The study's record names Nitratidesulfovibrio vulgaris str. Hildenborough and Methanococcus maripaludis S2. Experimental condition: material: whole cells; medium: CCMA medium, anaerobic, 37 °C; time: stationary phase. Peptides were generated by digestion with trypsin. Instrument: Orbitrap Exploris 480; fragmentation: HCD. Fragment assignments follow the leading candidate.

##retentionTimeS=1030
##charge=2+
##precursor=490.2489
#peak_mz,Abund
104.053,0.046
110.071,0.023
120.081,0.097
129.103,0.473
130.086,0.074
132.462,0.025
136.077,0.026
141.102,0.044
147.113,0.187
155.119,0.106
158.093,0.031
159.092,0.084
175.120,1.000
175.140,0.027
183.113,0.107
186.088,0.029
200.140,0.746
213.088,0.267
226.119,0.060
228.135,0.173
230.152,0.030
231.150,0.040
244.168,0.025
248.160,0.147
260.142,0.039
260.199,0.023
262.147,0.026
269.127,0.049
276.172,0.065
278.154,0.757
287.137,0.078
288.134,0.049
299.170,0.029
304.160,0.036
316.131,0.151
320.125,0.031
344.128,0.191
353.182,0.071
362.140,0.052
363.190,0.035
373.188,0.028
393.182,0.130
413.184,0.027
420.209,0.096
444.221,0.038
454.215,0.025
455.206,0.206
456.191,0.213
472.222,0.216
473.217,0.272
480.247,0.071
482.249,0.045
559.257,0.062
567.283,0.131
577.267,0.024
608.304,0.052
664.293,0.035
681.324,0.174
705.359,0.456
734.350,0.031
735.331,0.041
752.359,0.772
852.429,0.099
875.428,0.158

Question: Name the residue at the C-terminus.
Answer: Lysine, i.e. K.

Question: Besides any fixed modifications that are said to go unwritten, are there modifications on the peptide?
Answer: No.

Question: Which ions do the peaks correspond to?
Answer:
| m/z | ion |
|---|---|
| 120.081 | Imm-F |
| 129.103 | y1-H2O |
| 130.086 | y1-NH3 |
| 147.113 | y1 |
| 200.140 | a2 |
| 228.135 | b2 |
| 230.152 | y2-H2O |
| 248.160 | y2 |
| 299.170 | b3 |
| 320.125 | internal-FGD |
| 363.190 | y3 |
| 420.209 | y4 |
| 567.283 | y5 |
| 664.293 | y6-NH3 |
| 681.324 | y6 |
| 734.350 | y7-H2O |
| 735.331 | y7-NH3 |
| 752.359 | y7 |

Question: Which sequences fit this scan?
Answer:
1. NIANFGDTK (high)
Likely also present: KFPQFADK/2 at m/z 490.77, with b2 276.172, y4 480.247, y5 608.304, y6 705.359, y7 852.429